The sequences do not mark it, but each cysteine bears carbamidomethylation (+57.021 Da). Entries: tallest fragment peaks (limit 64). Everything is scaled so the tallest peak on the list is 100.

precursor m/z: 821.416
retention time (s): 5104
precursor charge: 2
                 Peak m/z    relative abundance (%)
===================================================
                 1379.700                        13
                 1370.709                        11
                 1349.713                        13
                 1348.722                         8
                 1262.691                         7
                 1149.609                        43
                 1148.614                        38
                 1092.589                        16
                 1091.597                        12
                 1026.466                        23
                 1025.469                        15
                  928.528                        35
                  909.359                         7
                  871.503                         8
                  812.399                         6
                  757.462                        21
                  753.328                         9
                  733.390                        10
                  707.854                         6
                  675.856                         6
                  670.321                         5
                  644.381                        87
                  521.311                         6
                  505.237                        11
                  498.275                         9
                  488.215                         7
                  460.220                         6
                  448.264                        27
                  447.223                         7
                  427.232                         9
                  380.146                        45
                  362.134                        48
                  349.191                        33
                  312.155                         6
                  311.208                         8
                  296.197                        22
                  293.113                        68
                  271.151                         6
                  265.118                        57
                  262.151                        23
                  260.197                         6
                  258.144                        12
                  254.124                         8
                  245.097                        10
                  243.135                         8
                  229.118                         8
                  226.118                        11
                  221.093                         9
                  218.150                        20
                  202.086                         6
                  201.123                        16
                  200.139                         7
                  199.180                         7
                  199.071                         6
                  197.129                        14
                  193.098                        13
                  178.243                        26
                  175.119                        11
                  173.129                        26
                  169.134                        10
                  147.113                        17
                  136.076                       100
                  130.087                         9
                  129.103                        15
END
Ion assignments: -
Candidates, best first: no reliable match
Neutral mass: 1640.817 Da

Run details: The specimen is from Moorella thermoacetica ATCC 39073. Experimental condition: strain: ATCC 39073. For digestion, trypsin was used. The measurements used Orbitrap Fusion Lumos as the mass spectrometer and HCD for fragmentation.